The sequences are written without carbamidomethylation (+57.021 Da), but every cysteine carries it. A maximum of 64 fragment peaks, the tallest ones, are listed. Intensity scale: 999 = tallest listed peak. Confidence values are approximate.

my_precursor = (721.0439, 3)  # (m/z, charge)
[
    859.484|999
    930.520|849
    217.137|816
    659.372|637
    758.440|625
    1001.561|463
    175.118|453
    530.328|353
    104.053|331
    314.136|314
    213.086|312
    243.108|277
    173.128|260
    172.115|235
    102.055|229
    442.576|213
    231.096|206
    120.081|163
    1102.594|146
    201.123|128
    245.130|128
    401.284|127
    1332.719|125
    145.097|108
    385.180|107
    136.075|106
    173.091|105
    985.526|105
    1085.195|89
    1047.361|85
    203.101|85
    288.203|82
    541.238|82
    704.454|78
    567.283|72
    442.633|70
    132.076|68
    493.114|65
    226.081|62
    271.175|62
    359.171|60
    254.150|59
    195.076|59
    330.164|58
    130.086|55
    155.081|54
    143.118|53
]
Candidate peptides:
* MINQAASITETAATVEEIIR	99%
Modifications: none | Elemental formula: C91H157N25O33S | Theoretical neutral mass: 2160.1096 Da | Precursor error: +0.1 ppm | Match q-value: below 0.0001 | Protein: Methyl-accepting chemotaxis protein (HMPREF9195_00141, A0AA87NTB4) | Position in protein: 406-425
Fragment ions:
102.055 → imm. E
104.053 → imm. M
145.097 → int TA-28
155.081 → int TA-18
173.091 → int TA
173.128 → int SI-28
175.118 → y1
201.123 → int SI
203.101 → int TE-28
213.086 → int TE-18
217.137 → a2
231.096 → int TE
243.108 → int NQ
245.130 → b2
271.175 → y2-17
288.203 → y2
330.164 → int TVE
359.171 → b3
385.180 → int NQAA
401.284 → y3
530.328 → y4
541.238 → b5-17
659.372 → y5
758.440 → y6
859.484 → y7
930.520 → y8
1001.561 → y9
1102.594 → y10
1332.719 → y12

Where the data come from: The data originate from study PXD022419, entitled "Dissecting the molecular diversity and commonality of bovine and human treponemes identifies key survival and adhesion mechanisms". Conditions of this sample: material: cell pellet. The proteins had been digested by trypsin. Measurements were performed with Q Exactive as the instrument.